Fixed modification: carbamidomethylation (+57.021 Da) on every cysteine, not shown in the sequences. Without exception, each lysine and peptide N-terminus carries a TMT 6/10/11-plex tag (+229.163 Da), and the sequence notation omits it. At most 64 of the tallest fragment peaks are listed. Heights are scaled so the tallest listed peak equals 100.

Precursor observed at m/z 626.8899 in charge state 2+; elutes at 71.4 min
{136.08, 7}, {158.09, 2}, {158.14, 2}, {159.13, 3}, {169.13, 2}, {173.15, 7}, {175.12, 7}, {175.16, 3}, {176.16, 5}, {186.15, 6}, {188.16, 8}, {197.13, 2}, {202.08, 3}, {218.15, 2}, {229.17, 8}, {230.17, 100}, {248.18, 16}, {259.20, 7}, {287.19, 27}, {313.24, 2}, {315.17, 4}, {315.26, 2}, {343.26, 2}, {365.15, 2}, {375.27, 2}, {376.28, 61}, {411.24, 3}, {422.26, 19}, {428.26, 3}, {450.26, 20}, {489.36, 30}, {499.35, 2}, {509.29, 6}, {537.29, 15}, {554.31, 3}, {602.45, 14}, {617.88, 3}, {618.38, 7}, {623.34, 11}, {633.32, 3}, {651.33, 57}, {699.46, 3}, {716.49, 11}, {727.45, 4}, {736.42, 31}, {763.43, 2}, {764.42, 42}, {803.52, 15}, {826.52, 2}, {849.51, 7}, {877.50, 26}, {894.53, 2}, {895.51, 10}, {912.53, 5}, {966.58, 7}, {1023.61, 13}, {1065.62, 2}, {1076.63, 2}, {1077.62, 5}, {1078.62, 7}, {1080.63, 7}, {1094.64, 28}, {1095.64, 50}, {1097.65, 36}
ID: GYSNLLK, very strong, 99%
Chemical formula: C52[13C]8H99N11[15N]2O15
Precursor error: +4.8 ppm
Matched intensity: 67%
Protein's organism: Mus musculus
Precursor neutral mass: 1251.765 Da
Ion assignments: 376.28 y1 | 489.36 y2 | 602.45 y3 | 716.49 y4 | 803.52 y5 | 966.58 y6 | 287.19 b1 | 450.26 b2 | 537.29 b3 | 651.33 b4 | 764.42 b5 | 877.50 b6 | 699.46 y4-NH3 | 633.32 b4-H2O | 259.20 a1 | 422.26 a2 | 509.29 a3 | 623.34 a4 | 736.42 a5 | 849.51 a6 | 617.88 parent-H2O 2+ | 618.38 parent-NH3 2+ | 202.08 SN internal | 315.17 SNL internal | 365.15 YSN internal | 136.08 imm(Y) | 230.17 tag ion

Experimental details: Biological source: Mus musculus. The digestion used trypsin. Instrument = Orbitrap Fusion Lumos.